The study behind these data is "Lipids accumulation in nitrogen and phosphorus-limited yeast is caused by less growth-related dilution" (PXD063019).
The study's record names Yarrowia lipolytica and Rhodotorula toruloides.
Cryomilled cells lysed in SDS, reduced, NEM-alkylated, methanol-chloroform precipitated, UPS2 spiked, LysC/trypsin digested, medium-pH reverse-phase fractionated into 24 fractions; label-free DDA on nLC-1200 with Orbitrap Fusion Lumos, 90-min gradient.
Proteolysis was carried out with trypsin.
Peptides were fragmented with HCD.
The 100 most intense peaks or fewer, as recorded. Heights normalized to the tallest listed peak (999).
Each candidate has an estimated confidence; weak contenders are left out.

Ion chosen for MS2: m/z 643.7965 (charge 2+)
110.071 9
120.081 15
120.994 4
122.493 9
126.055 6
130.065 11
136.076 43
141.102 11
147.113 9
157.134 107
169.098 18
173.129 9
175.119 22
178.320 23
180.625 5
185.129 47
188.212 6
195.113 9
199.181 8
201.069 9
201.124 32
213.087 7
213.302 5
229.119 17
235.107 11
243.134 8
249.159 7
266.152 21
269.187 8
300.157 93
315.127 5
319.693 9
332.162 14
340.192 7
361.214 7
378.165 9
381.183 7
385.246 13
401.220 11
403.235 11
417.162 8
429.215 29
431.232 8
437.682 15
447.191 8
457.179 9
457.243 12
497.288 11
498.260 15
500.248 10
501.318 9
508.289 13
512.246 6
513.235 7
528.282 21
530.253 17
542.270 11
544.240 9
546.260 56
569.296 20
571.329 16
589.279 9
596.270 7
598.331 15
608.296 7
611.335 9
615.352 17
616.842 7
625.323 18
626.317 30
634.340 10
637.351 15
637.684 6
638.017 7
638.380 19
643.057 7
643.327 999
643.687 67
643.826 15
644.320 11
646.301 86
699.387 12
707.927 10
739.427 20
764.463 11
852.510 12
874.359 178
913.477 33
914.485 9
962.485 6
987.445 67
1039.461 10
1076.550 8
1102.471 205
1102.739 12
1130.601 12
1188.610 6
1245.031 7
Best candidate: ALDLC(nem)GC(nem)VSR
Estimated probability: 99%
Chemical formula: C53H87N15O18S2 | Mass error: -0.8 ppm | Explained intensity: 30% | Cleavages seen: 6 of 9 | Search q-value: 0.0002 | Order not shown by the fragments: A1-L2, C7-S9
Assigned peaks:
a2 157.13
y1 175.12
b2 185.13
internal LD-CO 201.12
internal LD 229.12
b3 300.16
y6^2+ 437.68
internal DLC(nem) 457.18
y4 589.28
y5 646.30
y6 874.36
y7 987.45
y8 1102.47